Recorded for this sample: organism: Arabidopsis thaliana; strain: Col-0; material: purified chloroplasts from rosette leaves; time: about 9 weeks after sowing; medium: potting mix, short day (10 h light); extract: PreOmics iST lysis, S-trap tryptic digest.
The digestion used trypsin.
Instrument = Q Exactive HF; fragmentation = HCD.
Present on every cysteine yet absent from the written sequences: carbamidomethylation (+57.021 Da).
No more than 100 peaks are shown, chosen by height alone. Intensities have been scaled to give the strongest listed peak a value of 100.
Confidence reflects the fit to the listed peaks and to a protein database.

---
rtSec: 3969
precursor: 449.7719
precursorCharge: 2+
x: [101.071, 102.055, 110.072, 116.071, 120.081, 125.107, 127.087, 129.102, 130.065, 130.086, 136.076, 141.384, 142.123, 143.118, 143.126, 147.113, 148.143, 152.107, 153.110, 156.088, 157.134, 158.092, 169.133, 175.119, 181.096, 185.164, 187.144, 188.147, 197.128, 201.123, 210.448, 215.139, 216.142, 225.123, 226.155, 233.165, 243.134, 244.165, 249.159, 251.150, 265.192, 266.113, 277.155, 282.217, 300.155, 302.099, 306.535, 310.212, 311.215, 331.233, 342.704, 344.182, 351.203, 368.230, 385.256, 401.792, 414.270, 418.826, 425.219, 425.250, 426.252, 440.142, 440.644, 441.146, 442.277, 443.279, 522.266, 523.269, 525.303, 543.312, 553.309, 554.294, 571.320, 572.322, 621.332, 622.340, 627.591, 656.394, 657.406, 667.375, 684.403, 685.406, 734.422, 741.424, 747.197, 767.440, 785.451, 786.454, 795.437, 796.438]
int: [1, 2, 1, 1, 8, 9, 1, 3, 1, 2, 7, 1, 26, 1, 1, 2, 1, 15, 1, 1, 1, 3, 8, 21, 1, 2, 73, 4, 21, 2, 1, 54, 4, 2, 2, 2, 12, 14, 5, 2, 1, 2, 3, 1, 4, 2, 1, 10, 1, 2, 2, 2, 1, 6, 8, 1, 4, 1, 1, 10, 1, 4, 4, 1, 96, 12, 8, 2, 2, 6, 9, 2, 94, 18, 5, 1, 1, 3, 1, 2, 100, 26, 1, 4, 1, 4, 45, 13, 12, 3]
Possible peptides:
#1 LTIEGPLR 99%
Modifications: none; Theoretical neutral mass: 897.5284 Da; Share of listed intensity explained: 77%; Neutral mass: 897.529 Da
Fragment annotation:
- 102.055: E immonium
- 158.092: y1-NH3
- 175.119: y1
- 187.144: a2
- 188.147: a2 isotope
- 197.128: b2-H2O
- 215.139: b2
- 216.142: b2 isotope
- 225.123: int. IE-H2O
- 243.134: int. IE
- 277.155: y5-H2O^2
- 300.155: int. IEG
- 310.212: b3-H2O
- 311.215: b3-H2O isotope
- 342.704: y6^2
- 344.182: int. TIE
- 368.230: y3-NH3
- 385.256: y3
- 425.250: y4-NH3
- 426.252: y4-NH3 isotope
- 442.277: y4
- 443.279: y4 isotope
- 553.309: y5-H2O
- 554.294: y5-NH3
- 571.320: y5
- 572.322: y5 isotope
- 667.375: y6-NH3
- 684.403: y6
- 685.406: y6 isotope
- 767.440: y7-H2O
- 785.451: y7
- 786.454: y7 isotope